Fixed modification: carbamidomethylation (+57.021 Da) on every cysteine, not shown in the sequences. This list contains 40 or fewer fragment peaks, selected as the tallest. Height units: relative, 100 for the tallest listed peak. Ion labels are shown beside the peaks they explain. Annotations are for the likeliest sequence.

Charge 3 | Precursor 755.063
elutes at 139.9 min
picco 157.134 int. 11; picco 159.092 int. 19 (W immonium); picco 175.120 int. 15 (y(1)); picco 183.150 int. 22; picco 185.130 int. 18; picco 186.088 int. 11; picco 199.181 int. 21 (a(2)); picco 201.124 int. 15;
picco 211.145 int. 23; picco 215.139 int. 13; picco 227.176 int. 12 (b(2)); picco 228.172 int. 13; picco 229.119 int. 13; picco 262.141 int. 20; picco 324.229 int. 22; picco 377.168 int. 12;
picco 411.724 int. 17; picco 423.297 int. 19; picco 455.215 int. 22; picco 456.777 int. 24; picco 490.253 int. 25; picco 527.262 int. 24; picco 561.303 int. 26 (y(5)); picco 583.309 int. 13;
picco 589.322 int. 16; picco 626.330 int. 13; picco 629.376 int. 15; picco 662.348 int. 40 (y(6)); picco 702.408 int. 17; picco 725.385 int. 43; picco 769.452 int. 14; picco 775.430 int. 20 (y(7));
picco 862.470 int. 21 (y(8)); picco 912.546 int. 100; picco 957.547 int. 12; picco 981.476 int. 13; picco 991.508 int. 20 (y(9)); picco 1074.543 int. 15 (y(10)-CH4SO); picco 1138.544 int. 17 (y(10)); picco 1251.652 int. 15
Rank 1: LIKDIWQEVM[Oxidation]ESLTGESLR
ID confidence: 99%
PTMs: oxidation on M10
Chemical formula: C99H163N25O33S
Calculated monoisotopic mass: 2262.1566 Da
Share of listed intensity explained: 28%
Bonds covered: 8 of 18

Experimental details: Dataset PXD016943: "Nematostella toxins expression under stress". The sample was sourced from Nematostella vectensis. Three female polyps per tube frozen in liquid nitrogen, lysed in 8 M urea/400 mM ammonium bicarbonate, centrifuged, BCA assay; 10 µg protein analysed by LC-MS/MS on Q Exactive Plus, label-free quantification, technical triplicates. Experimental condition: material: whole polyps (3 females pooled); strain: North Carolina population; treatment: control (20 °C, normal conditions). Enzymatic digestion was performed using trypsin. Ions fragmented via HCD.